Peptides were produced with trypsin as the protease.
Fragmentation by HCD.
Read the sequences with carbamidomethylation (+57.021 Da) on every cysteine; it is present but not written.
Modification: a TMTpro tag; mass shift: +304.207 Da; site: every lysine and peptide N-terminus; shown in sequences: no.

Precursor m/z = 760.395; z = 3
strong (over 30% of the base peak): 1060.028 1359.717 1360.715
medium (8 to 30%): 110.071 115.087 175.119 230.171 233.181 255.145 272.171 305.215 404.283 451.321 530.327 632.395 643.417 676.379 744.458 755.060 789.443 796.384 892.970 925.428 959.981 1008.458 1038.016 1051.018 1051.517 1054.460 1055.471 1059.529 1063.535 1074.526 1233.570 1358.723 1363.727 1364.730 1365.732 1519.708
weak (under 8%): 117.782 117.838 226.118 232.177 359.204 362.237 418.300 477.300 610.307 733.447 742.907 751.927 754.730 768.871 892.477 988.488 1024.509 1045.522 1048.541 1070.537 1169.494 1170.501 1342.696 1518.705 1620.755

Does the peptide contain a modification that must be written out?
No modifications to list.

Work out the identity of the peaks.
175.119 is y1, 272.171 is y2, 359.204 is y3, 610.307 is y6, 796.384 is y7, 925.428 is y8, 1054.460 is y9, 1169.494 is y10, 362.237 is b1, 530.327 is b3, 643.417 is b4, 744.458 is b5, 892.477 is b14++, 255.145 is y2-NH3, 1518.705 is y13-NH3, 754.730 is p-NH3+++, 110.071 is imm H, 305.215 is whole tag, 755.060 is p-NH3+++ isotope, 1055.471 is y9 isotope, 1170.501 is y10 isotope

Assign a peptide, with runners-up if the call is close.
GPALTPIRDEEWGGHSPR
Estimated confidence: 90%
Alternatives: none close

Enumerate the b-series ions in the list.
b1, b3, b4, b5 and b14.